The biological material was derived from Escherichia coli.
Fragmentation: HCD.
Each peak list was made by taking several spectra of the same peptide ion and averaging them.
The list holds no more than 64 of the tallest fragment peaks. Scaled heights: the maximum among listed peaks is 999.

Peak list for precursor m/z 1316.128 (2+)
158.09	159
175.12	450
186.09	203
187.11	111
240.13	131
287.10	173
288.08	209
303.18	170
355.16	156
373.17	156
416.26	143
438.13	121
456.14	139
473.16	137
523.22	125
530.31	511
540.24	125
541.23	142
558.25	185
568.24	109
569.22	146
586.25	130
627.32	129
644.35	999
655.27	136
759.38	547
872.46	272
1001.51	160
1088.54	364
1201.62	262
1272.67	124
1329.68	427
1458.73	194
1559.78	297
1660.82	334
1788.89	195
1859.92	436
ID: NAN[+0.9840]DGISVAQTTEGALSEIN[+0.9840]NNLQR
Confidence in the match: 65%
Alternatives: N[+0.9840]ANDGISVAQTTEGALSEIN[+0.9840]NNLQR (15%); NAN[+0.9840]DGISVAQTTEGALSEINN[+0.9840]NLQR (10%)
From protein: Flagellin (fliC, P04949)
Protein positions: 67-91
Protein's organism: Escherichia coli
What each peak is, assuming the first:
* 175.12 = y1
* 303.18 = y2
* 416.26 = y3
* 530.31 = y4
* 644.35 = y5
* 759.38 = y6
* 872.46 = y7
* 1001.51 = y8
* 1088.54 = y9
* 1201.62 = y10
* 1272.67 = y11
* 1329.68 = y12
* 1458.73 = y13
* 1559.78 = y14
* 1660.82 = y15
* 1788.89 = y16
* 1859.92 = y17
* 186.09 = b2
* 473.16 = b5
* 586.25 = b6
* 627.32 = y5-NH3
* 456.14 = b5-NH3
* 568.24 = b6-H2O
* 569.22 = b6-NH3
* 655.27 = b7-H2O
* 158.09 = a2
* 558.25 = a6
* 187.11 = int(SV)
* 288.08 = int(N[+0.9840]DG)
* 373.17 = int(DGIS)